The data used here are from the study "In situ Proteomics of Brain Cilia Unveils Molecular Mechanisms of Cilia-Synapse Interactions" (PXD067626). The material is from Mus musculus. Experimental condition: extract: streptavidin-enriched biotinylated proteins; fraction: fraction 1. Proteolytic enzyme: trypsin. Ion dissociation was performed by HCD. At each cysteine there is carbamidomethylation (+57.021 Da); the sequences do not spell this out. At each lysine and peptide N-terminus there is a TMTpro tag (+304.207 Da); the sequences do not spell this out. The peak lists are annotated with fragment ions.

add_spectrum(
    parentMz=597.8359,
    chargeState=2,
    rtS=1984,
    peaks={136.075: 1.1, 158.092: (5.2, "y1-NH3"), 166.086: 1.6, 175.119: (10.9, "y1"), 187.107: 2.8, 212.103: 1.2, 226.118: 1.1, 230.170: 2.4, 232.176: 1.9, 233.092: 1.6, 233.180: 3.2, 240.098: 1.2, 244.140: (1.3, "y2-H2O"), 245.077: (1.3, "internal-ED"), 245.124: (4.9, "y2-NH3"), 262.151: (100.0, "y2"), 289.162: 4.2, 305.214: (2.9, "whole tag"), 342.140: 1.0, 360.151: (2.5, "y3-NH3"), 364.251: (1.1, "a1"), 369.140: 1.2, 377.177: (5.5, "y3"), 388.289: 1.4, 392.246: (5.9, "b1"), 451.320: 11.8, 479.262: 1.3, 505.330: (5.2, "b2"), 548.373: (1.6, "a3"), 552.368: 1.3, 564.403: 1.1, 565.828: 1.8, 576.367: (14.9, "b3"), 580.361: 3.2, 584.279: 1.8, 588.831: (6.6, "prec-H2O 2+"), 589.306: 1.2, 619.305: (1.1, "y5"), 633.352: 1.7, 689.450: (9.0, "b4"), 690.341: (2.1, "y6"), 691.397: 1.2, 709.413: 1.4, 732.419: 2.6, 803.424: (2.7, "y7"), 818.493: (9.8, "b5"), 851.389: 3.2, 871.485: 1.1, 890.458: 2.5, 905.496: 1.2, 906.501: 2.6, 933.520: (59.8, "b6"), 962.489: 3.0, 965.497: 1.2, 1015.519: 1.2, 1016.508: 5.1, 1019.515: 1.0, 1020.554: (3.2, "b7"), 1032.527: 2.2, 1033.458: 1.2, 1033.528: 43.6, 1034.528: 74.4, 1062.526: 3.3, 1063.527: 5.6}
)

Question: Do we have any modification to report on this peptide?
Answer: None to report.

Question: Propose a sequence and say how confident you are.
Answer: SLAIEDSR
Estimated probability: 0.99
Runners-up: none in contention

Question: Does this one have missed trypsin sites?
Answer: Missed sites: 0.

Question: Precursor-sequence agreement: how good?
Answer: The computed m/z is 597.8361; the error is therefore -0.3 ppm.

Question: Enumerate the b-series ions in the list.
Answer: b1, b2, b3, b4, b5, b6 and b7.